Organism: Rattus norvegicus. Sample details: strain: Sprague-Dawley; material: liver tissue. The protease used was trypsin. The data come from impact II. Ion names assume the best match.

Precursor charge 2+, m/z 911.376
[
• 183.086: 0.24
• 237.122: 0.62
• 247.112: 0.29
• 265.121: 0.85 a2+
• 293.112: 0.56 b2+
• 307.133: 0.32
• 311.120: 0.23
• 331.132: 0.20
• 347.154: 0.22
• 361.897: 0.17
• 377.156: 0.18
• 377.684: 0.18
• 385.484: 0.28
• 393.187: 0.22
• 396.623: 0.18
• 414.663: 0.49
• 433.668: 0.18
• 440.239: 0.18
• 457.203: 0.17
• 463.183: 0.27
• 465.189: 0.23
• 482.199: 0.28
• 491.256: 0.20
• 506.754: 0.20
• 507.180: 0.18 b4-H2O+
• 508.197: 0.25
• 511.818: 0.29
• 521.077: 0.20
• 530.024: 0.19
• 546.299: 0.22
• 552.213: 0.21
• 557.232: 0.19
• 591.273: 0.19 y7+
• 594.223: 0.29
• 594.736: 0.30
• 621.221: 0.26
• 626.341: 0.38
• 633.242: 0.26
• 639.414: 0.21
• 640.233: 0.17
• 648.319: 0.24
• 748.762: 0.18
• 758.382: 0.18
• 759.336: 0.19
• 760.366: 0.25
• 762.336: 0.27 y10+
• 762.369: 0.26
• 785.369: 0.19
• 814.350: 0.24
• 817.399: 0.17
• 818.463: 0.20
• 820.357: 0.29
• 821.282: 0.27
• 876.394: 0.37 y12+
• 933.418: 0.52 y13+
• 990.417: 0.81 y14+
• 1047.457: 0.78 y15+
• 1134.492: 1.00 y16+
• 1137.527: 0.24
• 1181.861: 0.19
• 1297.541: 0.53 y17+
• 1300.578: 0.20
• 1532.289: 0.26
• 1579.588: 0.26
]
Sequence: YEMTYSGGGGGGGGGGGGTSR
How sure: 90%
Mods: none
Calculated monoisotopic mass: 1820.7384 Da
Explained intensity: 32%
Bond coverage: 9 of 20
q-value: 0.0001
Protein match: Desmoplakin (Dsp, F1LMV6)
Protein positions: 28-48
Taxon: Rattus norvegicus
Neutral mass: 1820.737 Da